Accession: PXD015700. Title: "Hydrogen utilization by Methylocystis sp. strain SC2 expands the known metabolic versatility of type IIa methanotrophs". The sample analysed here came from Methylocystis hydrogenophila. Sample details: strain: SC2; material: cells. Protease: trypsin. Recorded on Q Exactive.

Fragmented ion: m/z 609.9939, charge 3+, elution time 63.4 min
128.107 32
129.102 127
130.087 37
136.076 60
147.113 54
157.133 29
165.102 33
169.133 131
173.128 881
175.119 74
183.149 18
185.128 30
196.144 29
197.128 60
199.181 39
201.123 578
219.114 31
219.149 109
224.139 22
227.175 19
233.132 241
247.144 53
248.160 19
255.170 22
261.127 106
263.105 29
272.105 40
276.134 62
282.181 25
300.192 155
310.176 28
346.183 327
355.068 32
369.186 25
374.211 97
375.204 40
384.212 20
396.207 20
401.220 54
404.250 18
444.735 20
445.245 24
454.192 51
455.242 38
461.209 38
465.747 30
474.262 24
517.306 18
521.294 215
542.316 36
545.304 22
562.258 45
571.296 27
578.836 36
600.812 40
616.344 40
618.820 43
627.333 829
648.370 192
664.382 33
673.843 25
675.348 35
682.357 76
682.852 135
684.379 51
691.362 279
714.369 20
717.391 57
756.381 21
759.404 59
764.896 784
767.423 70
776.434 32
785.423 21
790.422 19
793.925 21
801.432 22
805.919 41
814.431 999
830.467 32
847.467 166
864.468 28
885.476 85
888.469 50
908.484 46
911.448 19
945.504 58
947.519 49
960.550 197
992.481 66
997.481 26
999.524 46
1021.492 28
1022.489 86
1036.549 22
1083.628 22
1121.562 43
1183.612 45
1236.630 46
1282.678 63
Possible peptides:
- TVVFQPDRPLLTDGGGR, 99%
Elemental formula: C80H130N24O25 | Monoisotopic mass: 1826.9639 Da | Error: -2.2 ppm | Cleavages seen: 11 of 16 | Protein match: Homoserine O-acetyltransferase (metXA, A0ABX6EHN5) | Location: 19-35
Peak labels: {"y15^2+": 814.431, "a2": 173.128, "y12^2+": 627.333, "y14^2+": 764.896, "b2": 201.123, "y4": 346.183, "y13^2+": 691.362, "y10^2+": 521.294, "b3": 300.192, "y13-NH3^2+": 682.852, "VF-CO internal": 219.149, "y9": 885.476, "y13-H2O^2+": 682.357, "y1": 175.119, "FQ internal": 276.134, "VF internal": 247.144, "y12-NH3": 1236.630, "y6": 562.258, "y12-NH3^2+": 618.820, "y15-NH3^2+": 805.919, "VFQ internal": 375.204, "LL-CO internal": 199.181, "y5": 461.209, "y7": 675.348, "b3-H2O": 282.181, "PDR internal": 369.186, "y14-NH3^2+": 756.381, "LL internal": 227.175}
Probably mixed in: M[Oxidation]ILAQPFGVTK [z=2] - y1 147.113, y2 248.160, b2 261.127, b3 374.211, y4 404.250, b4 445.245, y6 648.370, y7 776.434, y8 847.467, y9 960.550